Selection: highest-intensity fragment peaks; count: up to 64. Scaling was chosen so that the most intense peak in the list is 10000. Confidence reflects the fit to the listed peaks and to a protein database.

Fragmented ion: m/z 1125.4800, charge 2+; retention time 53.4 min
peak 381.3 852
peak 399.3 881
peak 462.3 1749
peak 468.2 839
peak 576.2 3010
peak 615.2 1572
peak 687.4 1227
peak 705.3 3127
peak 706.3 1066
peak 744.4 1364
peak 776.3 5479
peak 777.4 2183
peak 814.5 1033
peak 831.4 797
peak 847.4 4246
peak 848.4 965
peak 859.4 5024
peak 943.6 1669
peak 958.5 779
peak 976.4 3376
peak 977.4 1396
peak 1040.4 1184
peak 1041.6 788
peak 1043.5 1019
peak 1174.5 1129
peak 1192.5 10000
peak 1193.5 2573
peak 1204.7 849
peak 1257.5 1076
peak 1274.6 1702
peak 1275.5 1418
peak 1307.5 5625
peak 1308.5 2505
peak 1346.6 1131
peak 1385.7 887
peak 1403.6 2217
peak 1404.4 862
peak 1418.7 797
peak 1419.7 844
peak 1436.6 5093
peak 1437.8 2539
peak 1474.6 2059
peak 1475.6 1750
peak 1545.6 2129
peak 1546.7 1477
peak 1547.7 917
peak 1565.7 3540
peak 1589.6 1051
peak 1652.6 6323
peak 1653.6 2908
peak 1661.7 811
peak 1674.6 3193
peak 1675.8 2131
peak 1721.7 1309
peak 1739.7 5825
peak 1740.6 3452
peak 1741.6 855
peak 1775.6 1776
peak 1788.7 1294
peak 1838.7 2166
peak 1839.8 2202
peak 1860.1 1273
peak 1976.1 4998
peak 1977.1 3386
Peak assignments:
- y4, 462.3
- y5, 576.2
- y6, 705.3
- y7, 776.3
- y8, 847.4
- y9, 976.4
- y11, 1192.5
- y12, 1307.5
- y13, 1436.6
- y14, 1565.7
- y15, 1652.6
- y16, 1739.7
- y17, 1838.7
- b8, 814.5
- b9, 943.6
- b12, 1274.6
- b13, 1403.6
- b14, 1474.6
- b15, 1545.6
- b16, 1674.6
- b17, 1788.7
- y6-18, 687.4
- y9-18, 958.5
- y11-18, 1174.5
- y13-18, 1418.7
- y16-18, 1721.7
- b10-18, 1040.4
- b12-17, 1257.5
- b13-18, 1385.7
- y6 isotope, 706.3
- y7 isotope, 777.4
- y8 isotope, 848.4
- y9 isotope, 977.4
- y11 isotope, 1193.5
- b12 isotope, 1275.5
- y12 isotope, 1308.5
- b13 isotope, 1404.4
- y13 isotope, 1437.8
- b14 isotope, 1475.6
- b15 isotope, 1546.7
- y15 isotope, 1653.6
- b16 isotope, 1675.8
- y16 isotope, 1740.6
- y17 isotope, 1839.8
Best hit: AKPDVSSEEDSEEAAENADEK, 99%
Modified residues: none; Monoisotopic mass: 2248.9455 Da; Precursor mass error: -0.0 ppm; Share of listed intensity explained: 78%; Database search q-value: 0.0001; Observed mass: 2248.945 Da

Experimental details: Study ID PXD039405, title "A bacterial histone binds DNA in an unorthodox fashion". The sample: organism: Bdellovibrio bacteriovorus; material: cells; extract: sucrose gradient top fraction (soluble cytosolic proteins); method: LTQ Orbitrap Velos, CID, 120 min stepped gradient. Proteins were digested with trypsin. These are CID spectra. Fragment masses are of low resolution, good to about 0.5 m/z.